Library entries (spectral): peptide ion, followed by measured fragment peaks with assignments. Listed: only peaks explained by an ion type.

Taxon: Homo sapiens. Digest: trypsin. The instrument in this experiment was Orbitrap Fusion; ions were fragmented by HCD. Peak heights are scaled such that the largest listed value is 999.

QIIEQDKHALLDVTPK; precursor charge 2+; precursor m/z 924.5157
110.071 38 imm H
129.102 157 y1-H2O
147.112 89 y1
214.154 161 a2
224.139 41 b2-H2O
226.155 98 y2-H2O
242.149 93 b2
244.165 587 y2
345.213 154 y3
355.234 40 b3
426.270 60 y4-H2O
441.269 155 int LLDV
444.281 84 y4
559.309 53 y5
673.867 45 y12-H2O++
694.369 45 b12-NH3++
702.870 42 b12++
710.334 40 b6-NH3
785.463 57 y7
793.932 62 b14-H2O++
802.935 44 b14++
803.945 144 y14++
851.962 52 y15-NH3++
856.511 41 y8
915.992 999 parent-NH3++
993.563 114 y9
1364.749 58 y12
1404.739 48 b12
1493.779 57 y13
1587.833 71 b14-NH3
1604.854 49 b14
ID confidence: 99%